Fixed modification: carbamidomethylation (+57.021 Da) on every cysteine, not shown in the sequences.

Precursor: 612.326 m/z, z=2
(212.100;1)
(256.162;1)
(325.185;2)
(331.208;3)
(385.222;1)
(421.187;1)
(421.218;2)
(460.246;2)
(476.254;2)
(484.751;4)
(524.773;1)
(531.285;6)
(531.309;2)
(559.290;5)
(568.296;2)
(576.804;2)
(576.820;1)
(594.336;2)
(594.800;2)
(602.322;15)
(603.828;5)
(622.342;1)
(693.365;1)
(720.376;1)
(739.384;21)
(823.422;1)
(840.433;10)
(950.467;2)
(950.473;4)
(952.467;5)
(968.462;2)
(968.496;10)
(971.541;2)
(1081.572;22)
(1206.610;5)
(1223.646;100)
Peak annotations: 331.208 y3 +GVR, 460.246 y4 +E, 531.285 y5 +A, 602.322 y6 +A, 739.384 y7 +H, 840.433 y8 +T, 968.496 y9 +Q, 484.751 y9^2+, 1081.572 y10 +I, 576.804 y11^2+ +A, 256.162 b3 +AAI, 622.342 b6 +QTH, 693.365 b7 +A, 950.467 b10 +AEG, 823.422 y8-NH3, 950.473 y9-H2O, 568.296 y11-NH3^2+, 594.336 a6, 1223.646 prec
Putative IDs: {"AAIQTHAAEGVR": "confident, 99%"}
Mods: none
Chemical formula: C51H86N18O17
Monoisotopic mass: 1222.6418 Da
Matched intensity: 84%
Bond coverage: 10 of 11
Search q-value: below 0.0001
Protein: Proline iminopeptidase (CCNA_00357, A0A0H3C4C7)
Position in protein: 205-216
Species: Caulobacter vibrioides
Precursor neutral mass: 1222.637 Da
Order taken from the database: V11-R12

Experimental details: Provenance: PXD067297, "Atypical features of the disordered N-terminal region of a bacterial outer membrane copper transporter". The origin of the sample is Caulobacter vibrioides NA1000. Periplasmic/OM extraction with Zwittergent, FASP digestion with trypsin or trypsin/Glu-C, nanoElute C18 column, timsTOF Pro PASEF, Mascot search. Recorded for this sample: strain: NA1000; medium: PYE. The proteins underwent trypsin digestion. Spectra were acquired on timsTOF Pro.